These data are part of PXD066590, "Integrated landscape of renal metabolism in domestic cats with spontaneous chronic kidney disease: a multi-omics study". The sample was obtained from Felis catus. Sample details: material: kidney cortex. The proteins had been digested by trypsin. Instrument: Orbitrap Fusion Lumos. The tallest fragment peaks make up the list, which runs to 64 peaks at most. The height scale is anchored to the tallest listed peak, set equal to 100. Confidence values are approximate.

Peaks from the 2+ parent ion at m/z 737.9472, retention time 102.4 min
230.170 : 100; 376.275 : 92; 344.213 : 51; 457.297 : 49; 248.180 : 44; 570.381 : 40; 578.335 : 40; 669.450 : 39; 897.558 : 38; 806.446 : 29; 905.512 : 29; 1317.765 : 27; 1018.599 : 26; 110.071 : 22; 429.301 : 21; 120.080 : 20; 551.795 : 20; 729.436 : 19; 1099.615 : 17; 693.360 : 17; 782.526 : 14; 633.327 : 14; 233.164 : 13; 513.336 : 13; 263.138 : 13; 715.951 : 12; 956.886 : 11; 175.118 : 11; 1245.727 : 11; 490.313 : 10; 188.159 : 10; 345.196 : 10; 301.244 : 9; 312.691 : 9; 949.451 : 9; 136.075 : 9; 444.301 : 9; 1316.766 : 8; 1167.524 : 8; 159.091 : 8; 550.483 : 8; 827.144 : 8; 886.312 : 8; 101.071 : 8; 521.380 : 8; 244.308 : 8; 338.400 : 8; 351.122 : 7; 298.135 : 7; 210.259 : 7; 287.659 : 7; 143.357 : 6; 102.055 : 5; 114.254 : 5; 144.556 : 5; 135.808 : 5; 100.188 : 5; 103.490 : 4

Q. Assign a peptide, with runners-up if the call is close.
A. [TMT6plex]-NIIVLDSDK[TMT6plex], probability 99%

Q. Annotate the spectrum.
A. 230.170 cleaved tag, 344.213 b1, 376.275 y1, 429.301 a2, 457.297 b2, 570.381 b3, 578.335 y3, 669.450 b4, 693.360 y4, 729.436 precursor-NH3++, 782.526 b5, 806.446 y5, 897.558 b6, 905.512 y6, 1018.599 y7, 1099.615 b8